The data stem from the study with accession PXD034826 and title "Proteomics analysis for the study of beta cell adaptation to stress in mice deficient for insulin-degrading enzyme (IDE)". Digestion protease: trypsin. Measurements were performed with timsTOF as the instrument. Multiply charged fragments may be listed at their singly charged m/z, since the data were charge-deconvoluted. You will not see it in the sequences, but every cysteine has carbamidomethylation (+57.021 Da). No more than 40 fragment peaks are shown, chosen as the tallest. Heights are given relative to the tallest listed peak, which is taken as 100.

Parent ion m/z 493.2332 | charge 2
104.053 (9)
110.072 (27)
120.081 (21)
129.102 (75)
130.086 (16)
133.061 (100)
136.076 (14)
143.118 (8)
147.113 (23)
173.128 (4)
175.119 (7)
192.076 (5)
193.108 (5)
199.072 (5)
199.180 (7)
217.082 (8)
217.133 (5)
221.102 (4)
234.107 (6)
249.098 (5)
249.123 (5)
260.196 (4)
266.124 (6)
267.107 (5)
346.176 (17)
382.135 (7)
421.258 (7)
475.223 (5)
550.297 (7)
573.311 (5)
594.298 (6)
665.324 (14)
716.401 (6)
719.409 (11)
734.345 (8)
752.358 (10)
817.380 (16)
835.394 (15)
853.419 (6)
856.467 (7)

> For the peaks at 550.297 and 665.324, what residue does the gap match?
Spacing 115.027 -> aspartate (D), residue mass 115.027.

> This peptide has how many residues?
Its length is 9 residues.

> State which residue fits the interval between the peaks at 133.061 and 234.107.
The spacing comes out at 101.046. That corresponds to threonine (T), residue mass 101.048.

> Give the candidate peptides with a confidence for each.
LGIHEDSTN
Estimated probability: 0.99

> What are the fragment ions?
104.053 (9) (?)
110.072 (27) (imm(H))
120.081 (21) (?)
129.102 (75) (?)
130.086 (16) (?)
133.061 (100) (y1)
136.076 (14) (?)
143.118 (8) (a2)
147.113 (23) (?)
173.128 (4) (?)
175.119 (7) (?)
192.076 (5) (?)
193.108 (5) (?)
199.072 (5) (?)
199.180 (7) (?)
217.082 (8) (y2-NH3)
217.133 (5) (?)
221.102 (4) (?)
234.107 (6) (y2)
249.098 (5) (int. HE-H2O)
249.123 (5) (?)
260.196 (4) (?)
266.124 (6) (?)
267.107 (5) (int. HE)
346.176 (17) (?)
382.135 (7) (int. HED)
421.258 (7) (b4)
475.223 (5) (?)
550.297 (7) (b5)
573.311 (5) (?)
594.298 (6) (?)
665.324 (14) (b6)
716.401 (6) (?)
719.409 (11) (?)
734.345 (8) (b7-H2O)
752.358 (10) (b7)
817.380 (16) (?)
835.394 (15) (b8-H2O)
853.419 (6) (b8)
856.467 (7) (?)

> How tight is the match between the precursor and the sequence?
Error in ppm: +0.6 (calculated m/z 493.2329).

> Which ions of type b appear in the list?
b4, b5, b6, b7 and b8.

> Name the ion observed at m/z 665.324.
The ion b6 gives the peak at m/z 665.324; it corresponds to the first 6 residues (LGIHED), charge 1+.